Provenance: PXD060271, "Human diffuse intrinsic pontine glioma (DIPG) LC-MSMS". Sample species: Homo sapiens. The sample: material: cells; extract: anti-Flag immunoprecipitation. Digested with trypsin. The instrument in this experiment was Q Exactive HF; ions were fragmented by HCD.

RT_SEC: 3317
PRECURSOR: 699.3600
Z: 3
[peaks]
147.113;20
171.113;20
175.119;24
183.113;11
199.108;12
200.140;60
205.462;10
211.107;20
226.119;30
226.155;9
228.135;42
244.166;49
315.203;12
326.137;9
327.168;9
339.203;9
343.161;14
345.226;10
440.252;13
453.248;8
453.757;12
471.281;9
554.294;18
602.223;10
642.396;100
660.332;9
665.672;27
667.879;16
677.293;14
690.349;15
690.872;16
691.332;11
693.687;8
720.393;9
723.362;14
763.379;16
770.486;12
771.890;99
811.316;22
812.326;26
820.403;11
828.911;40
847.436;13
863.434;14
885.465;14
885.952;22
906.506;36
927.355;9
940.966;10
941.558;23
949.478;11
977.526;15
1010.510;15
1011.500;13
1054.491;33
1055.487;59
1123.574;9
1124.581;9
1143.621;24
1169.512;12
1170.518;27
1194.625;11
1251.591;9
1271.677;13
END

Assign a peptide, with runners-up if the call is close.
TPQLNPC[Propionamide]QSDGNKPTVGIR (prob. 90%)

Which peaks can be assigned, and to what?
y1	175.119
y3	345.226
y6	642.396
y7	770.486
y9	941.558
y9 2+	471.281
y11	1143.621
y12	1271.677
y13 2+	723.362
y14 2+	771.890
y15 2+	828.911
y16 2+	885.465
y17 2+	949.478
y18 3+	665.672
b2	199.108
b3	327.168
b4	440.252
b5	554.294
y14-NH3 2+	763.379
y15-NH3 2+	820.403
y17-NH3 2+	940.966
a2	171.113
prec-NH3 3+	693.687
int(PQL)	339.203
int(PQLN)	453.248
int(PC[Propionamide]QSD)	602.223